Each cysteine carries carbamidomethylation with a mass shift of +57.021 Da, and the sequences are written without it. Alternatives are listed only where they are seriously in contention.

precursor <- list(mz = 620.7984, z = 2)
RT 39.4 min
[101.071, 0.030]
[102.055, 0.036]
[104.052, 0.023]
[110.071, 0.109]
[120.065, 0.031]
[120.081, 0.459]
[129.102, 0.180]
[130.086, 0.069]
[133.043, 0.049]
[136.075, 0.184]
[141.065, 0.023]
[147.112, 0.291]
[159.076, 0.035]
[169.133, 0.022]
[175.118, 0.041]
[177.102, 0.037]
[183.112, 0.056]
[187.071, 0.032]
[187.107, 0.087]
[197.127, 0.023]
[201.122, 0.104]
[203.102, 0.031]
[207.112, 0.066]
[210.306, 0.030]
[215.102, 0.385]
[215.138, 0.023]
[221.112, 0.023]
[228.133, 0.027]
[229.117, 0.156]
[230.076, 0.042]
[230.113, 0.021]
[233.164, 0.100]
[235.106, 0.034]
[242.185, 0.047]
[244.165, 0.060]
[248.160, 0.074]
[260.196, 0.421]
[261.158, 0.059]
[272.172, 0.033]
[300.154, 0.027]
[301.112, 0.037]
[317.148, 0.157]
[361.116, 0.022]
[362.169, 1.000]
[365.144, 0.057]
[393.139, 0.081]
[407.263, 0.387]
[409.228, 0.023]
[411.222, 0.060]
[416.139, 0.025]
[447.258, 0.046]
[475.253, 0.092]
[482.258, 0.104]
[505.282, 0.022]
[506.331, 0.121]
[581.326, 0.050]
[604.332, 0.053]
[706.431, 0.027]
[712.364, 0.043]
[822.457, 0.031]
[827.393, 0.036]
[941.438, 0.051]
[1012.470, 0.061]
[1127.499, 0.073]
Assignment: IDANDMVAYTK - near certain, 99%
Explained intensity: 27%; Cleavages seen: 10 of 10; Measured neutral mass: 1239.582 Da
Annotated peaks: 104.052 = imm M | 129.102 = y1-H2O+ | 130.086 = y1-NH3+ | 136.075 = imm Y | 147.112 = y1+ | 201.122 = a2+ | 229.117 = b2+ | 248.160 = y2+ | 300.154 = b3+ | 301.112 = internal-DAN | 361.116 = internal-NDM | 411.222 = y3+ | 416.139 = internal-DAND | 482.258 = y4+ | 581.326 = y5+ | 712.364 = y6+ | 827.393 = y7+ | 941.438 = y8+ | 1012.470 = y9+ | 1127.499 = y10+

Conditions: This sample is of Actinia fragacea origin. Recorded for this sample: extract: SDT buffer protein extract, trypsin digest. The sample was digested using trypsin. Measurements were performed with Q Exactive HF as the instrument.